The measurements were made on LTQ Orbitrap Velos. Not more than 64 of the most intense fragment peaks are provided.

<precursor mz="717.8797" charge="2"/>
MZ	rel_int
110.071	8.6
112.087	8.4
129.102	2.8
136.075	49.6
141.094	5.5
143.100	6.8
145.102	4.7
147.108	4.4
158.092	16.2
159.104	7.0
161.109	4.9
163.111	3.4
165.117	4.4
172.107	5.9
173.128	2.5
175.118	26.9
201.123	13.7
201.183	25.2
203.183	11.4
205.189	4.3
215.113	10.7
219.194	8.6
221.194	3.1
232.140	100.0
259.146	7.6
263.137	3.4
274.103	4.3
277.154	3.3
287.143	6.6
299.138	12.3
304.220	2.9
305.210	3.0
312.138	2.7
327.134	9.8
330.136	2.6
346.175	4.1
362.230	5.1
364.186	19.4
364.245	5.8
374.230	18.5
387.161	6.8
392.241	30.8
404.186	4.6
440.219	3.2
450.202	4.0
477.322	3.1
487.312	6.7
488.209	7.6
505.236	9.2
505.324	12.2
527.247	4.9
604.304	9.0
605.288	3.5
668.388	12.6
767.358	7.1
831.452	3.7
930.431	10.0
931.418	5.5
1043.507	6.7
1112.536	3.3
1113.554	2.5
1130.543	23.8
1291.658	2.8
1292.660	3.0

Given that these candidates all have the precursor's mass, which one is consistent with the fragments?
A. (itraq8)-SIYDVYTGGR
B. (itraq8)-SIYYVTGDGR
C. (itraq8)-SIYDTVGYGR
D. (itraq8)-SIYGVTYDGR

Candidate B, (itraq8)-SIYYVTGDGR. Matched b and y fragment ions: 8 for A, 12 for B, 8 for C and 8 for D.

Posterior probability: 99%
Ion assignments: 112.09 is immonium R-NH3; 136.08 is immonium Y; 158.09 is y1-NH3; 173.13 is internal-VT-CO; 175.12 is y1; 201.12 is internal-VT; 215.11 is y2-NH3; 232.14 is y2; 263.14 is internal-YV; 274.10 is internal-TGD; 277.15 is internal-IY; 299.14 is internal-YY-CO; 305.21 is tag ion; 327.13 is internal-YY; 330.14 is y3-NH3; 346.18 is internal-YVT-H2O; 364.19 is internal-YVT; 364.25 is a1; 387.16 is y4-NH3; 392.24 is b1; 404.19 is y4; 440.22 is internal-IYY; 477.32 is a2; 487.31 is b2-H2O; 488.21 is y5-NH3; 505.24 is y5; 505.32 is b2; 527.25 is internal-YYVT; 604.30 is y6; 668.39 is b3; 767.36 is y7; 831.45 is b4; 930.43 is y8; 1043.51 is y9